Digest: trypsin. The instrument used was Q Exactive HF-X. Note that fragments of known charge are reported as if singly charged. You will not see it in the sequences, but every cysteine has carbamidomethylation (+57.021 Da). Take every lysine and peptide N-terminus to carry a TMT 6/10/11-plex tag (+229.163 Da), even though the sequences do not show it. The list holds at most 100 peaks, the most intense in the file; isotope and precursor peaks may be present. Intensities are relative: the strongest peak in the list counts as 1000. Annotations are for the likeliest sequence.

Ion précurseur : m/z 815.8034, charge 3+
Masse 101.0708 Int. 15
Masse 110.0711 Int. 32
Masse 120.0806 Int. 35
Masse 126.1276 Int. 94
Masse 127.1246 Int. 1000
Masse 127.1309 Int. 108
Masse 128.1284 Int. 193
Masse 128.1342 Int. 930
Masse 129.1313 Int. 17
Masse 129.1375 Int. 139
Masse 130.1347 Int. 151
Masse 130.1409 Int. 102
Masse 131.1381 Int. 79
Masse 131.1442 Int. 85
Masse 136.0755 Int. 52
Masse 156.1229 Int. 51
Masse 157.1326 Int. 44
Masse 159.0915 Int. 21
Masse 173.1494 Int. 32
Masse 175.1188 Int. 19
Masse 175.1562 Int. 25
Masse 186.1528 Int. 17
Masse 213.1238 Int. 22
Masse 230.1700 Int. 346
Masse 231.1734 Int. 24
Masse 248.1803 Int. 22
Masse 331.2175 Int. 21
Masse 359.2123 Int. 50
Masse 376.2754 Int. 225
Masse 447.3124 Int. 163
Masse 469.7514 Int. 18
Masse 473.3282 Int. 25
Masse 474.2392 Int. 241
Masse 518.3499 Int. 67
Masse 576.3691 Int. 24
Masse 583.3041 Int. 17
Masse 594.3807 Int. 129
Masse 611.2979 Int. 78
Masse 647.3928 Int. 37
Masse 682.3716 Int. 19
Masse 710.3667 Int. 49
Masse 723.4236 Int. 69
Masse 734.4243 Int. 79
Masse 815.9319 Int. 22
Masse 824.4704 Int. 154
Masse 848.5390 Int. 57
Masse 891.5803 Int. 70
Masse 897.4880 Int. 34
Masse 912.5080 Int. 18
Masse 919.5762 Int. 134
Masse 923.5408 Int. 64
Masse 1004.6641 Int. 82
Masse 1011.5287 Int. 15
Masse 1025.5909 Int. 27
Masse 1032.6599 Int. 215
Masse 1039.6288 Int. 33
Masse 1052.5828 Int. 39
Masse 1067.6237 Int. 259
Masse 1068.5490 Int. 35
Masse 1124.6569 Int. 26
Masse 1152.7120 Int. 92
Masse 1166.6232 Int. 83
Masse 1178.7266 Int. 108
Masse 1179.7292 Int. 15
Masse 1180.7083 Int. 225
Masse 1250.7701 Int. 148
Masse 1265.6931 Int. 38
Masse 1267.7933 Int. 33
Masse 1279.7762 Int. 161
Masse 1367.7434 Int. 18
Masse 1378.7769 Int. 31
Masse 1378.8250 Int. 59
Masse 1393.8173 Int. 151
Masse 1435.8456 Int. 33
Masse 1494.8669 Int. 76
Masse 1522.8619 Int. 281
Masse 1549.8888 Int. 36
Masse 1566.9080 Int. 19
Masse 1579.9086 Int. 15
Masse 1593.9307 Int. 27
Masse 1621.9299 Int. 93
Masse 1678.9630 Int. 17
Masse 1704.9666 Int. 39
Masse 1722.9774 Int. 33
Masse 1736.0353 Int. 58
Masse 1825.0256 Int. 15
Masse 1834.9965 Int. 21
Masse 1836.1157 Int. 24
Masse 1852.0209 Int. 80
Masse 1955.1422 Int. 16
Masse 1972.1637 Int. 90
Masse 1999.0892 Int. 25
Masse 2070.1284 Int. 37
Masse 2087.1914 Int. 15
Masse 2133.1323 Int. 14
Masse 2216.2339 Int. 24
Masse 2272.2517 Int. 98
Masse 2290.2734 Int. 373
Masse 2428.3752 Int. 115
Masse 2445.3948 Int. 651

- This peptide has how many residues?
  Number of residues: 15.

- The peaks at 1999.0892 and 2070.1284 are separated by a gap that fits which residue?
  A difference of 71.0392 is observed; it matches alanine (A), residue mass 71.0371.

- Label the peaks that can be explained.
  110.07 = immonium H; 120.08 = immonium F; 126.13 = tag reporter; 127.12 = tag reporter; 127.13 = tag reporter; 128.13 = tag reporter; 128.13 = tag reporter; 129.13 = tag reporter; 129.14 = tag reporter; 130.13 = tag reporter; 130.14 = tag reporter; 131.14 = tag reporter; 131.14 = tag reporter; 230.17 = intact tag; 231.17 = intact tag iso1; 331.22 = a_1; 359.21 = b_1; 376.28 = y_1; 447.31 = y_2; 474.24 = b_2; 576.37 = y_3-H2O; 583.30 = a_3; 594.38 = y_3; 611.30 = b_3; 682.37 = a_4; 710.37 = b_4; 723.42 = y_4; 824.47 = y_5; 923.54 = y_6; 1039.63 = a_5; 1052.58 = y_7; 1067.62 = b_5; 1152.71 = a_6; 1166.62 = y_8; 1180.71 = b_6; 1265.69 = y_9; 1279.78 = b_7; 1378.78 = y_10; 1393.82 = b_8; 1494.87 = a_9; 1522.86 = b_9; 1593.93 = a_10; 1621.93 = b_10; 1704.97 = b_11-H2O; 1722.98 = b_11; 1736.04 = y_11; 1835.00 = b_12-NH3; 1852.02 = b_12; 1955.14 = y_13-NH3; 1972.16 = y_13; 1999.09 = b_13; 2070.13 = b_14; 2087.19 = y_14; 2445.39 = precursor

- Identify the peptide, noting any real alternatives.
  EDHVKLVNEVTEFAK 0.99

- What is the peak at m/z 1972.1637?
  The peak at m/z 1972.1637 is the ion y_13, which here means the last 13 residues (HVKLVNEVTEFAK), charge 1+.

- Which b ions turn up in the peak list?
  b1, b2, b3, b4, b5, b6, b7, b8, b9, b10, b11, b12, b13 and b14.

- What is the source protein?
  Albumin (ALB, P02768), residues 61 to 75.

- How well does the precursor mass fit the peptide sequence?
  The theoretical m/z is 815.8034, which gives an error of 0.0 ppm.